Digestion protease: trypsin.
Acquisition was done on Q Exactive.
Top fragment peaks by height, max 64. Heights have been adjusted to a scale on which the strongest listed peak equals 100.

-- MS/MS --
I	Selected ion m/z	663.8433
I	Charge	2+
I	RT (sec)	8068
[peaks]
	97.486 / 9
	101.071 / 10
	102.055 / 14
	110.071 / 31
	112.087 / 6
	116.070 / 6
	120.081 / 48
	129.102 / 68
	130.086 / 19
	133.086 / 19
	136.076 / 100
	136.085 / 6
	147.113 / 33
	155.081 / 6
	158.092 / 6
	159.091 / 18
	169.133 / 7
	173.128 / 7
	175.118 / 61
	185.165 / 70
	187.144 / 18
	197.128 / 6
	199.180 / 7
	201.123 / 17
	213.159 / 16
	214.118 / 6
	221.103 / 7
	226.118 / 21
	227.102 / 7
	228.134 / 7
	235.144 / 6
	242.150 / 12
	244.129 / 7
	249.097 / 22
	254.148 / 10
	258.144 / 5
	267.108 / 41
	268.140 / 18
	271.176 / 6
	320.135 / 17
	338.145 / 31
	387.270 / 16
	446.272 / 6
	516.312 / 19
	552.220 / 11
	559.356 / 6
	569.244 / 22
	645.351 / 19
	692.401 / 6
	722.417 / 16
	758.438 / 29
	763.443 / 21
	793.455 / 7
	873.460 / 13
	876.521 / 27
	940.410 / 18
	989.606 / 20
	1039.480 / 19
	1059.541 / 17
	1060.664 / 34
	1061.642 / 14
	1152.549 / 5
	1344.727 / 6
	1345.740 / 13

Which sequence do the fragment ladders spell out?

The precursor at m/z 663.8433 with charge 2+ has a neutral mass of 1325.672 Da.

y ladder from the C-terminus, baseline water + proton = 19.018:
y1 175.118: +156.100 = R
y3 387.270: +212.152 = possibly L/I + V
y4 516.312: +129.042 = E
y5 645.351: +129.039 = E
y6 758.438: +113.087 = L/I
y7 873.460: +115.022 = D
y8 1059.541: +186.081 = W
From the final y ion to the full peptide (MH+): 267.14 = an unassigned stretch

b series | from N-terminus | start H+ (1.007):
b 268.140: +267.133 = an unassigned stretch
b 569.244: +301.104 = possibly D + W
b 940.410: +371.166 = an unassigned stretch
b 1039.480: +99.070 = V
From the last b ion up to MH+ less water: 269.19 = possibly L/I + R

Joining the ladders at b 1039.480 and y 175.118: 113.09 = L/I

From these steps alone: [267.133]WDLEEVLR. Leu and Ile weigh the same, so both are written L.

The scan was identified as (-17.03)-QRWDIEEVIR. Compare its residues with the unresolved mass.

(-17.03)-QR accounts for the 267.133 gap (calc. 267.133).
The whole peptide comes to 1325.673 Da, against 1325.672 measured.

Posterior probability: 99%
Annotation: 175.12 y1, 387.27 y3, 516.31 y4, 645.35 y5, 758.44 y6, 873.46 y7, 1059.54 y8, 268.14 b2, 569.24 b4, 940.41 b7, 1039.48 b8, 158.09 y1-NH3, 271.18 y2-NH3, 552.22 b4-NH3, 101.07 Q immonium, 102.06 E immonium, 112.09 R-NH3 immonium, 159.09 W immonium